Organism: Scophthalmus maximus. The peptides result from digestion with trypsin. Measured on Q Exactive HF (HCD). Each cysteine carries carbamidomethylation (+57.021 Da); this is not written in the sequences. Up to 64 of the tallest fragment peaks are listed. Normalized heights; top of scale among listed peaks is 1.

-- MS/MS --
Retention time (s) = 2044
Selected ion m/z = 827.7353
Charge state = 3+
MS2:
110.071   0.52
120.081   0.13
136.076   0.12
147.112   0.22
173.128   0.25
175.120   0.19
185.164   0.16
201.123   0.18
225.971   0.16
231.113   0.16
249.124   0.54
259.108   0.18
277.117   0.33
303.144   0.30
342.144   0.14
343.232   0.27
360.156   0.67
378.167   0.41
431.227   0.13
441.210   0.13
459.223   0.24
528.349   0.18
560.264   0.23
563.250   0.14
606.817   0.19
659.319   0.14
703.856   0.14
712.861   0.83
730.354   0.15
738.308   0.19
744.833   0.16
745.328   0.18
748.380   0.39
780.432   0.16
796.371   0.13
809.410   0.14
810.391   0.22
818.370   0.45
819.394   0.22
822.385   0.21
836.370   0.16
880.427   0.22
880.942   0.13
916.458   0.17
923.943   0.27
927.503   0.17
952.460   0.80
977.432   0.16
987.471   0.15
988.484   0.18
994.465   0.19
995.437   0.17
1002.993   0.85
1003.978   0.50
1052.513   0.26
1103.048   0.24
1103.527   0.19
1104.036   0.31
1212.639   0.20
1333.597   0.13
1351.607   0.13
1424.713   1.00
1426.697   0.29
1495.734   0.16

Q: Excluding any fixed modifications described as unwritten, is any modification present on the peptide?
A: Negative.

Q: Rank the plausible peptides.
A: EFTVTGSTYAPDGEVFHDGKPVK 0.99

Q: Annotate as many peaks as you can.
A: 110.07 Imm-H; 120.08 Imm-F; 136.08 Imm-Y; 147.11 y1+; 173.13 internal TV-CO; 201.12 internal TV; 249.12 a2+; 259.11 b2-H2O+; 277.12 b2+; 343.23 y3+; 360.16 b3-H2O+; 378.17 b3+; 459.22 b4-H2O+; 528.35 y5+; 560.26 b5-H2O+; 606.82 y11++; 703.86 y13-H2O++; 712.86 y13++; 748.38 y14++; 780.43 y7+; 880.43 y16++; 923.94 y17++; 927.50 y8+; 952.46 y18++; 977.43 b18++; 994.47 y19-NH3++; 1002.99 y19++; 1052.51 y20++; 1103.05 y21++; 1212.64 y11+; 1424.71 y13+; 1495.73 y14+

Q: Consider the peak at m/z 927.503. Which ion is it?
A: The peak at m/z 927.503 belongs to y8+, i.e. the last 8 residues (FHDGKPVK), charge 1+.